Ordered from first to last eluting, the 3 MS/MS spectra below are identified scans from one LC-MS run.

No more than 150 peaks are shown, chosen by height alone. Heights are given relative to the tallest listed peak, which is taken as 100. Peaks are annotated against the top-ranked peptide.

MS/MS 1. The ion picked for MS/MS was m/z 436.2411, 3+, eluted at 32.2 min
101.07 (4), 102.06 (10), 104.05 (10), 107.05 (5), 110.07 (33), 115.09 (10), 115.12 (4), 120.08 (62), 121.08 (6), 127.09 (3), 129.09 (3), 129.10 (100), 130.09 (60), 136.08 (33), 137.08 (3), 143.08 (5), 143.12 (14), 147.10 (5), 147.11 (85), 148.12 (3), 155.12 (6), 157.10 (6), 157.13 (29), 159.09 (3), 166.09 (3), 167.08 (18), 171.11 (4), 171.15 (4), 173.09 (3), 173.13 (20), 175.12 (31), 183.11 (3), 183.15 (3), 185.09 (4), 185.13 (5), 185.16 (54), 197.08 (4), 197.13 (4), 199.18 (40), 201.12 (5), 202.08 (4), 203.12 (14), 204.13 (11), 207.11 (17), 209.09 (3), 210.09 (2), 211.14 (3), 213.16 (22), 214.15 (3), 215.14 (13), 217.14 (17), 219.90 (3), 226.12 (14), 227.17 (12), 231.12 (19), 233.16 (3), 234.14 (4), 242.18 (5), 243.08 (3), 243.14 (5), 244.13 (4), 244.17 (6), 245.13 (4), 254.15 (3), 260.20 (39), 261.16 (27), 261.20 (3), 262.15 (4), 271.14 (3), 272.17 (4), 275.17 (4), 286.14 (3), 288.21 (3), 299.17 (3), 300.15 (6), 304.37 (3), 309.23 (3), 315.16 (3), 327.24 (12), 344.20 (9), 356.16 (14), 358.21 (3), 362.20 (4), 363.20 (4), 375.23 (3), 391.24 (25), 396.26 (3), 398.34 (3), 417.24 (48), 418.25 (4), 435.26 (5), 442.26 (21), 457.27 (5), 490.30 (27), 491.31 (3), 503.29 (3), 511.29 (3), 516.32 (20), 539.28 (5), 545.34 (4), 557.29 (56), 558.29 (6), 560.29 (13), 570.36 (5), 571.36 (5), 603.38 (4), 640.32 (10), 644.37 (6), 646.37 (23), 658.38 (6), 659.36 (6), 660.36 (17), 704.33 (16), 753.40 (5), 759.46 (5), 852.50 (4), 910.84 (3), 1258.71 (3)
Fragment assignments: y1 +K at 147.11, y2 +L at 260.20, y3 +M at 391.24, y4 +V at 490.30, y5 +I at 603.38, b2 +K[+14.0157]A at 214.15, b3 +I at 327.24, b4 +D at 442.26, b5 +D at 557.29, b6 +M[+15.9949] at 704.33, y1-H2O at 129.10, y1-NH3 at 130.09, y2-H2O at 242.18, b2-NH3 at 197.13, b3-H2O at 309.23, b3-H2O++ at 155.12, b5-H2O at 539.28, b6-CH4SO at 640.32, a1 at 115.12, internal AID at 300.15, internal IVM at 344.20, imm. M at 104.05, y1 iso1 at 148.12, y2 iso1 at 261.20, y4 iso1 at 491.31, b5 iso1 at 558.29
Assignment: K[+14.0157]AIDDM[+15.9949]IVMLK (probable)

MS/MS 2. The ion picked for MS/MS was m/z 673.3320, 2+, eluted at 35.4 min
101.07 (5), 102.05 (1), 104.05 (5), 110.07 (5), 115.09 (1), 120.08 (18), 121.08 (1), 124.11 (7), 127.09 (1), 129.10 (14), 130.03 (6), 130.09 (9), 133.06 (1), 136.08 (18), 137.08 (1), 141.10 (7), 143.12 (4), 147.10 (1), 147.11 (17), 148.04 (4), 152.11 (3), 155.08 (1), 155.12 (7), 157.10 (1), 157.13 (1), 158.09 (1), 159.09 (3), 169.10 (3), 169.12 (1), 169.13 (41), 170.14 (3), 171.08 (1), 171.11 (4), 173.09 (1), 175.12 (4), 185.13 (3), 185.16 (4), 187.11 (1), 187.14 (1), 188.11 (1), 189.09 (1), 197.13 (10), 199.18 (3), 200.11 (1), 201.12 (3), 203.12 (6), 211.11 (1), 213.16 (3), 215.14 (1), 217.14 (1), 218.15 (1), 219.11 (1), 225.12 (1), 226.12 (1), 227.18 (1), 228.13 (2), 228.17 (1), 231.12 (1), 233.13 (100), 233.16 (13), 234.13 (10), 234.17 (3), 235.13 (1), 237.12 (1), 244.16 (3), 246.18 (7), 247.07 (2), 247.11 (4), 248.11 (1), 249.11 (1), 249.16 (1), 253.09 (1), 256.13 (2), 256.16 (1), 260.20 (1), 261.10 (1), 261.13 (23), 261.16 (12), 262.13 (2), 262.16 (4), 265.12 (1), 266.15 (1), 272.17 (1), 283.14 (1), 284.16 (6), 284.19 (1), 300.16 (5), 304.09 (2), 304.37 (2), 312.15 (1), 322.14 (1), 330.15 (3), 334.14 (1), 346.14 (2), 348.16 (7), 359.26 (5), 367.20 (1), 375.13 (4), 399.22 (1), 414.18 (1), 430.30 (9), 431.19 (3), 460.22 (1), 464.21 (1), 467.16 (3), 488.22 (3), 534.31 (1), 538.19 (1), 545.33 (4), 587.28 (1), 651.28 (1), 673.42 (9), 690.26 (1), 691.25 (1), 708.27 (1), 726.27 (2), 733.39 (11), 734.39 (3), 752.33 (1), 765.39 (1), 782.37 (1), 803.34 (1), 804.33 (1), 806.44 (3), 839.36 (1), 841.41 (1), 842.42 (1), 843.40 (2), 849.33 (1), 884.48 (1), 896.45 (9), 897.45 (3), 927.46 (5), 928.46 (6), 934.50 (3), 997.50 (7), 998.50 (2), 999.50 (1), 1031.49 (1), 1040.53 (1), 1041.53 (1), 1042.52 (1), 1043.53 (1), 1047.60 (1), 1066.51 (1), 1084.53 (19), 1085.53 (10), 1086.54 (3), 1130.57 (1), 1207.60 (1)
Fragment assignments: y1 +K at 147.11, y2 +V at 246.18, y3 +L at 359.26, y4 +A at 430.30, y5 +D at 545.33, y7 +GM at 733.39, y7++ at 367.20, y8 +Y at 896.45, y9 +T at 997.50, y10 +S at 1084.53, b2 +M[+15.9949]I at 261.13, b3 +S at 348.16, y1-H2O at 129.10, y1-NH3 at 130.09, y2-H2O at 228.17, y10-H2O at 1066.51, b2-CH4SO at 197.13, b3-CH4SO at 284.16, b3-H2O at 330.15, b4-H2O at 431.19, b6-H2O at 651.28, a2 at 233.13, internal AL-CO at 157.13, internal ST-H2O at 171.08, internal AL at 185.13, internal LV-CO at 185.16, internal ST at 189.09, internal IS at 201.12, internal LV at 213.16, internal TY-CO at 237.12, internal MD at 247.07, internal TY-H2O at 247.11, internal TY at 265.12, internal DAL at 300.16, internal GMD at 304.09, internal TYG at 322.14, internal GMDA at 375.13, internal DALV at 399.22, internal YGMD at 467.16, imm. M at 104.05, imm. Y at 136.08, imm. Y iso1 at 137.08, a2 iso1 at 234.13, internal TY-H2O iso1 at 248.11, b2 iso1 at 262.13, y7 iso1 at 734.39, y8 iso1 at 897.45, y9 iso1 at 998.50, y9 iso2 at 999.50, y10 iso1 at 1085.53, y10 iso2 at 1086.54
Assignment: M[+15.9949]ISTYGMDALVK at M+1 (secure)

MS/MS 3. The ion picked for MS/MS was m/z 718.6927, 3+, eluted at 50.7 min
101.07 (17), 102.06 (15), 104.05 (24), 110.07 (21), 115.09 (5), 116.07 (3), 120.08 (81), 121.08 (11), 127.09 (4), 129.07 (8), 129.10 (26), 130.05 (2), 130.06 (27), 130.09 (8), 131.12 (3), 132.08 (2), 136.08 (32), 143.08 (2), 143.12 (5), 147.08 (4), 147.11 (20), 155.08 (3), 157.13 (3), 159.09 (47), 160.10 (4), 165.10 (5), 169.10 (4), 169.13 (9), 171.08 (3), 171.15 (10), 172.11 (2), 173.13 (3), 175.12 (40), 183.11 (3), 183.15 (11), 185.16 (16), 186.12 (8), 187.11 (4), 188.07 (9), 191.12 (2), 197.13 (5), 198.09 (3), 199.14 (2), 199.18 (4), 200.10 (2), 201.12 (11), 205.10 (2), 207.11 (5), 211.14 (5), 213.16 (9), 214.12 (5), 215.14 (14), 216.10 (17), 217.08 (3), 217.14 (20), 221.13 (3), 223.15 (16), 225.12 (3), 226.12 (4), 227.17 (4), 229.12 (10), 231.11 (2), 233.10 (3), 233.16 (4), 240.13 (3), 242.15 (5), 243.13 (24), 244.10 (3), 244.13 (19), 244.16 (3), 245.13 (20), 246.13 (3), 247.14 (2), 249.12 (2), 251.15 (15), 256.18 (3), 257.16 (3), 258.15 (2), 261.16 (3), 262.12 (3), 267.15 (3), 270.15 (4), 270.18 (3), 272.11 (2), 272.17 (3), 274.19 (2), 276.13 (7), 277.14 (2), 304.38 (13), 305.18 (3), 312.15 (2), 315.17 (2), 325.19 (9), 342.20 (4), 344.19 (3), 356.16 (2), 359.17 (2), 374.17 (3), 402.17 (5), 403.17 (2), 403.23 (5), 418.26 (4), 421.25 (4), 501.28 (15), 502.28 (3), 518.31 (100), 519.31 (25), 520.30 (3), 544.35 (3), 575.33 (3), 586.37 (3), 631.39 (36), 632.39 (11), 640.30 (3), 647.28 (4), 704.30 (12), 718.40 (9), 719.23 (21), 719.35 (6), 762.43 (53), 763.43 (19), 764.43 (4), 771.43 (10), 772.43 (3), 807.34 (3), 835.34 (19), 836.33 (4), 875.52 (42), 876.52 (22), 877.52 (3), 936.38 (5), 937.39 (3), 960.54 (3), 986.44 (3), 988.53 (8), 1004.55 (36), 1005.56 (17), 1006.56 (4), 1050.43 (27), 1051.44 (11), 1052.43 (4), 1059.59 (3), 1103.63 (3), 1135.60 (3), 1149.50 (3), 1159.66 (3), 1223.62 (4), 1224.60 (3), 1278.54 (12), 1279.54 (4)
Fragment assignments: y1 +R at 175.12, y2 +V at 274.19, y3 +F at 421.25, y4 +P at 518.31, y5 +I at 631.39, y6 +M at 762.43, y7 +L at 875.52, y8 +E at 1004.55, y9 +V at 1103.63, b2 +VR at 256.18, b5 +EDM[+15.9949] at 647.28, b6 +G at 704.30, b7 +M at 835.34, b9 +TN at 1050.43, b10 +V at 1149.50, b11 +E at 1278.54, y2-NH3 at 257.16, y4-NH3 at 501.28, b2-NH3++ at 120.08, b9-CH4SO at 986.44, internal IP-CO at 183.15, internal NV-CO at 186.12, internal TN-H2O at 198.09, internal VE-CO at 201.12, internal IP at 211.14, internal NV at 214.12, internal EL-CO at 215.14, internal TN at 216.10, internal EL-H2O at 225.12, internal VE at 229.12, internal MT at 233.10, internal EL at 243.13, internal PF at 245.13, internal FV at 247.14, internal TNV at 315.17, internal VEL at 342.20, internal PFV at 344.19, internal ELM-H2O at 356.16, internal ELM at 374.17, imm. E at 102.06, imm. M at 104.05, internal PF iso1 at 246.13, y4-NH3 iso1 at 502.28, y4 iso1 at 519.31, y5 iso1 at 632.39, y6 iso1 at 763.43, b7 iso1 at 836.33, y7 iso1 at 876.52, y7 iso2 at 877.52, y8 iso1 at 1005.56, y8 iso2 at 1006.56, b9 iso1 at 1051.44, b11 iso1 at 1279.54
Assignment: VREDM[+15.9949]GMTNVELMIPFVR at M+1 (secure)

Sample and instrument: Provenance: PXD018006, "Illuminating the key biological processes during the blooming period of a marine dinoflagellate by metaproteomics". Sample species: Prorocentrum donghaiense. Metaproteomic comparison of field-collected cells of the bloom-forming marine dinoflagellate Prorocentrum donghaiense at non-bloom, mid-bloom and late-bloom stages, asking how high biomass growth is sustained under low CO2 and inorganic nutrients. The deposited runs appear to be high-pH fractions of peptide samples. Sample details: material: cells (field phytoplankton); setting: coastal sea, dinoflagellate bloom area; extract: tryptic peptides, high-pH reversed-phase fraction. Peptides were produced with trypsin as the protease. Spectra were recorded on Q Exactive HF using HCD fragmentation.